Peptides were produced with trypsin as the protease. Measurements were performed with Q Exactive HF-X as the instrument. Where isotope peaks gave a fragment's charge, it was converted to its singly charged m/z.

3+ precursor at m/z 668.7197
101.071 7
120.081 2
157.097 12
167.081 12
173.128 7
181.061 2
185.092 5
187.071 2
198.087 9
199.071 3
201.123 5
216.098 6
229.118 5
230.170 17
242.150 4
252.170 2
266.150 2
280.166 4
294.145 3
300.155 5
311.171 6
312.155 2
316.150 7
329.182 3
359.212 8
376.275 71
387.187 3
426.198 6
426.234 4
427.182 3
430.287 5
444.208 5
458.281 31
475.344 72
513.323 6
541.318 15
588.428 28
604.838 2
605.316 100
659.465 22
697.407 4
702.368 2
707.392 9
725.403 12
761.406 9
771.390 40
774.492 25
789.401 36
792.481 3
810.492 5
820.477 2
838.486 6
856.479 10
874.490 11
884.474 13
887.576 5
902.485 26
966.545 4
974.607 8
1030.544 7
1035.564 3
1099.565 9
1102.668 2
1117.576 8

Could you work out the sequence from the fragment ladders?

A precursor at m/z 668.7197 with charge 3+ means a neutral mass of 2003.137 Da.

y ladder (C-terminus first), start = water + proton (19.018):
y1 376.275: +357.257 = K(+229.16)
y2 475.344: +99.069 = V
y3 588.428: +113.084 = L/I
y4 659.465: +71.037 = A
y5 774.492: +115.027 = D
y6 887.576: +113.084 = L/I
y7 974.607: +87.031 = S
y8 1102.668: +128.061 = Q
From the end of the y ladder to the whole peptide (MH+): 901.48 = residues left unassigned

For the b series, read from the N-terminus and start from a proton (1.007):
b1 359.212: +358.205 = E with the terminal +229.16
b2 458.281: +99.069 = V
b3 605.316: +147.035 = M(+15.99)
b4 702.368: +97.052 = P
b5 789.401: +87.033 = S
b6 902.485: +113.084 = L/I
b7 1030.544: +128.059 = Q
b8 1117.576: +87.032 = S

(+229.16)-EVM(+15.99)PSIQSLDALVK(+229.16), calculated mass 2003.138 Da, is the peptide that was matched. The masses do not tell L from I, so that choice is not read from the ladders.

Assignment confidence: 0.99
Fragment ions:
m/z 376.275: y1
m/z 475.344: y2
m/z 588.428: y3
m/z 659.465: y4
m/z 774.492: y5
m/z 887.576: y6
m/z 974.607: y7
m/z 1102.668: y8
m/z 359.212: b1
m/z 458.281: b2
m/z 605.316: b3
m/z 702.368: b4
m/z 789.401: b5
m/z 902.485: b6
m/z 1030.544: b7
m/z 1117.576: b8
m/z 541.318: b3-64
m/z 725.403: b5-64
m/z 771.390: b5-18
m/z 838.486: b6-64
m/z 884.474: b6-18
m/z 966.545: b7-64
m/z 1099.565: b8-18
m/z 430.287: a2
m/z 761.406: a5
m/z 874.490: a6
m/z 157.097: int PS-28
m/z 167.081: int PS-18
m/z 173.128: int SI-28
m/z 185.092: int PS
m/z 187.071: int DA
m/z 198.087: int QS-18
m/z 201.123: int SI
m/z 216.098: int QS
m/z 229.118: int LD
m/z 242.150: int IQ
m/z 300.155: int LDA
m/z 311.171: int SIQ-18
m/z 316.150: int SLD
m/z 329.182: int SIQ
m/z 387.187: int SLDA
m/z 426.234: int PSIQ
m/z 444.208: int QSLD
m/z 101.071: Q immonium
m/z 230.170: whole tag